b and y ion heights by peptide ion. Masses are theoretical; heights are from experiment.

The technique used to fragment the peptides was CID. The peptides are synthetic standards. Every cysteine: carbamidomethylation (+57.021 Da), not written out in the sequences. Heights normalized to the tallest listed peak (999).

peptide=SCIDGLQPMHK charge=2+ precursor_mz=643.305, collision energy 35
248.070 215 b2
284.172 52 y2
361.154 77 b3
377.207 1 y6^2+
405.718 13 y7^2+
415.212 25 y3
463.232 14 y8^2+
476.181 178 b4
512.265 999 y4
519.774 147 y9^2+
533.202 43 b5
570.252 23 b10^2+
599.789 131 y10^2+
640.324 1 y5
646.286 30 b6
753.408 97 y6
774.345 240 b7
810.429 584 y7
871.398 10 b8
925.456 598 y8
1002.438 52 b9
1038.540 364 y9
1139.497 177 b10

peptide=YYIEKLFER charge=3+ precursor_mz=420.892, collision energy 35
175.119 13 y1
226.119 4 y3^2+
282.661 14 y4^2+
304.162 12 y2
327.134 132 b2
346.708 17 y5^2+
349.181 3 b5^2+
405.723 20 b6^2+
411.229 98 y6^2+
440.218 7 b3
451.230 32 y3
467.771 999 y7^2+
479.258 3 b7^2+
549.303 127 y8^2+
564.314 20 y4
569.261 13 b4
692.409 13 y5
697.356 4 b5
810.440 1 b6
821.452 3 y6
934.536 1 y7

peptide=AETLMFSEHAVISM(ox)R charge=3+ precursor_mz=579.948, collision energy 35
175.119 45 y1
201.087 115 b2
205.097 1 y3^2+
302.135 57 b3
311.173 26 y5^2+
322.154 16 y2
409.186 112 y3
415.219 114 b4
415.221 114 y7^2+
479.742 126 y8^2+
522.270 258 y4
523.258 440 y9^2+
546.259 142 b5
559.253 210 b10^2+
596.793 372 y10^2+
608.787 236 b11^2+
621.339 43 y5
662.313 526 y11^2+
665.329 68 b12^2+
692.376 43 y6
693.328 103 b6
718.855 359 y12^2+
769.379 999 y13^2+
780.360 21 b7
782.363 31 b14^2+
829.435 18 y7
833.900 60 y14^2+
909.402 11 b8
958.477 28 y8
1045.510 49 y9
1046.461 7 b9
1117.498 33 b10
1192.578 9 y10
1216.567 1 b11

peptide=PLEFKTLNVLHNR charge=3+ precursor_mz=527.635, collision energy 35
175.119 26 y1
211.144 132 b2
213.614 42 y3^2+
270.156 42 y4^2+
289.162 70 y2
308.179 2 b5^2+
319.690 21 y5^2+
340.187 103 b3
358.703 6 b6^2+
376.712 34 y6^2+
415.245 22 b7^2+
426.221 400 y3
433.254 38 y7^2+
472.266 23 b8^2+
487.255 59 b4
539.305 355 y4
547.825 151 y9^2+
578.342 49 b10^2+
615.350 45 b5
638.373 111 y5
646.872 40 b11^2+
685.881 999 y11^2+
703.893 32 b12^2+
716.398 22 b6
742.423 412 y12^2+
752.416 113 y6
829.482 24 b7
865.500 68 y7
943.525 28 b8
966.548 67 y8
1042.593 37 b9
1094.643 5 y9
1155.677 13 b10
1241.711 1 y10
1292.736 1 b11

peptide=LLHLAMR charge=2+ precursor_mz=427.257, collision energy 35
175.119 21 y1
227.175 31 b2
306.159 21 y2
314.173 999 y5^2+
364.234 132 b3
370.715 90 y6^2+
377.197 119 y3
477.318 43 b4
490.281 198 y4
548.355 17 b5
627.340 190 y5
679.396 12 b6
740.424 8 y6

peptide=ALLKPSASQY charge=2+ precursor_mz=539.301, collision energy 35
182.081 376 y1
185.128 200 b2
262.184 9 b5^2+
298.213 321 b3
310.140 102 y2
341.218 103 b7^2+
390.698 43 y7^2+
397.172 226 y3
426.307 327 b4
447.240 633 y8^2+
448.764 968 b9^2+
468.209 93 y4
503.782 92 y9^2+
523.360 106 b5
555.241 6 y5
610.392 64 b6
652.294 999 y6
681.429 414 b7
768.461 184 b8
780.389 396 y7
893.473 587 y8
896.520 467 b9

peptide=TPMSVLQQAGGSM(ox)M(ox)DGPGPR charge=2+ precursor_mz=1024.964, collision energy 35
329.193 2 y3
330.148 6 b3
417.180 19 b4
426.246 68 y4
483.267 489 y5
516.249 81 b5
547.224 3 y11^2+
582.742 16 y12^2+
598.294 77 y6
629.333 109 b6
646.772 16 y13^2+
710.801 42 y14^2+
745.330 116 y7
757.391 146 b7
767.343 39 y15^2+
816.877 27 y16^2+
860.393 85 y17^2+
885.450 281 b8
892.365 144 y8
925.913 88 y18^2+
956.487 426 b9
979.397 188 y9
1013.508 98 b10
1036.419 193 y10
1070.530 42 b11
1093.440 999 y11
1157.562 63 b12
1164.477 620 y12
1292.536 436 y13
1304.597 28 b13
1420.594 305 y14
1451.633 42 b14
1533.678 262 y15
1566.660 204 b15
1623.681 61 b16
1632.747 25 y16
1719.779 25 y17
1777.755 29 b18
1850.819 6 y18
1874.808 6 b19

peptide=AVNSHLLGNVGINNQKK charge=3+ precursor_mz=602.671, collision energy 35
171.113 9 b2
202.137 16 y3^2+
255.127 5 b5^2+
259.158 10 y4^2+
275.208 18 y2
285.156 53 b3
316.180 41 y5^2+
368.211 34 b7^2+
372.722 69 y6^2+
401.233 276 y7^2+
403.266 24 y3
450.767 168 y8^2+
453.743 88 b9^2+
503.277 179 b10^2+
507.788 79 y9^2+
509.247 160 b5
517.309 115 y4
531.788 69 b11^2+
536.299 295 y10^2+
588.330 74 b12^2+
592.841 575 y11^2+
622.331 162 b6
631.352 414 y5
645.352 19 b13^2+
649.383 462 y12^2+
702.373 16 b14^2+
717.912 279 y13^2+
735.415 160 b7
744.436 206 y6
761.428 312 y14^2+
766.402 51 b15^2+
792.436 127 b8
801.458 999 y7
818.450 916 y15^2+
830.450 36 b16^2+
867.984 23 y16^2+
900.526 63 y8
906.479 430 b9
1005.548 156 b10
1014.569 7 y9
1062.569 146 b11
1071.591 63 y10
1175.653 31 b12
1184.675 29 y11
1289.696 5 b13
1297.759 6 y12
1403.739 3 b14
1531.798 4 b15

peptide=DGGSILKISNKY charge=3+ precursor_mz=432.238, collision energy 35
173.056 179 b2
182.081 128 y1
230.077 86 b3
256.129 97 y4^2+
310.176 25 y2
312.671 173 y5^2+
317.109 119 b4
336.190 50 b7^2+
376.719 304 y6^2+
392.732 43 b8^2+
424.219 266 y3
433.261 12 y7^2+
489.803 749 y8^2+
493.269 17 b10^2+
511.251 480 y4
533.319 421 y9^2+
543.277 60 b6
557.317 120 b11^2+
561.830 999 y10^2+
590.340 300 y11^2+
624.335 321 y5
671.372 68 b7
752.430 17 y6
784.456 16 b8
865.514 5 y7
871.488 1 b9

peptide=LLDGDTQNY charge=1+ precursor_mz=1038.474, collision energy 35
296.124 19 y2
342.202 20 b3
399.224 16 b4
424.183 107 y3
514.251 203 b5
525.230 198 y4
615.298 244 b6
640.257 54 y5
697.279 134 y6
743.357 696 b7
812.306 503 y7
857.400 999 b8
925.390 69 y8